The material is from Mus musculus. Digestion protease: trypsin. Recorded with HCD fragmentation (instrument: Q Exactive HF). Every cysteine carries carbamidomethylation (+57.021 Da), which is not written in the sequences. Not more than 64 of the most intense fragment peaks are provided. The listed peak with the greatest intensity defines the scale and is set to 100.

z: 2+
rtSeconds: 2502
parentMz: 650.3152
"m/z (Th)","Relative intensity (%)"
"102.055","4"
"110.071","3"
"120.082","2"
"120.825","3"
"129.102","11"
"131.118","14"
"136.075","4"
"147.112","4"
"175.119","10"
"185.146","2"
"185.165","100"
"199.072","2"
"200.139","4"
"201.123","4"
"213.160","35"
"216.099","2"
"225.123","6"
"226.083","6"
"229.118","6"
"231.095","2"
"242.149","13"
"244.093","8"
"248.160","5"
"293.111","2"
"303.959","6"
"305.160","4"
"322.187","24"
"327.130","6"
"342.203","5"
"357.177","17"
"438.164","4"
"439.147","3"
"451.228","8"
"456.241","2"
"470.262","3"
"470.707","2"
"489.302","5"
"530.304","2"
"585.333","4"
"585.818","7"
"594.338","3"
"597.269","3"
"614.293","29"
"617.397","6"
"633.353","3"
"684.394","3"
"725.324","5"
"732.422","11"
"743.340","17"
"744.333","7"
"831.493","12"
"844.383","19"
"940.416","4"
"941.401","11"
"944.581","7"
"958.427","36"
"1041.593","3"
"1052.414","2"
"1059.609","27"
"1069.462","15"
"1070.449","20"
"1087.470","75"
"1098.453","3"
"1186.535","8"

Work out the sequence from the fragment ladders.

Neutral precursor mass: 1298.616 Da, from m/z 650.3152 at charge 2+.

Stepping through the y ions from the C-terminus, beginning from water plus a proton (19.018):
y1 175.119: +156.101 = R
y2 322.187: +147.068 = F
y3 451.228: +129.041 = E
y4 614.293: +163.065 = Y
y5 743.340: +129.047 = E
y6 844.383: +101.043 = T
y7 958.427: +114.044 = N
y8 1087.470: +129.043 = E
y9 1186.535: +99.065 = V
Subtracting the last y ion from MH+: 113.09 = L/I

b series, reading in from the N-terminus, initial value a proton (1.007):
b2 213.160: +212.153 = a mass that would fit L/I + V
b3 342.203: +129.043 = E
b4 456.241: +114.038 = N

LVENTEYEFR, calculated mass 1298.614 Da, is the peptide that was matched. These steps cannot tell L from I.

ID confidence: 99%
Marked peaks:
m/z 175.119: y1 +R
m/z 322.187: y2 +F
m/z 451.228: y3 +E
m/z 614.293: y4 +Y
m/z 743.340: y5 +E
m/z 844.383: y6 +T
m/z 958.427: y7 +N
m/z 1087.470: y8 +E
m/z 1186.535: y9 +V
m/z 213.160: b2 +LV
m/z 342.203: b3 +E
m/z 456.241: b4 +N
m/z 305.160: y2-17
m/z 597.269: y4-17
m/z 725.324: y5-18
m/z 940.416: y7-18
m/z 941.401: y7-17
m/z 470.707: y7-18^2
m/z 1069.462: y8-18
m/z 1070.449: y8-17
m/z 185.165: a2
m/z 201.123: int. VE-28
m/z 216.099: int. NT
m/z 226.083: int. EN-18
m/z 229.118: int. VE
m/z 244.093: int. EN
m/z 293.111: int. EY
m/z 102.055: imm(E)
m/z 120.082: imm(F)
m/z 136.075: imm(Y)
Another precursor seems to contribute: LQDLVDKLQTK (2+, m/z 650.88): y1 147.112, b2 242.149, y2 248.160, b3 357.177, b4 470.262, y4 489.302, y5 617.397, y6 732.422, y7 831.493, y8 944.581, y9 1059.609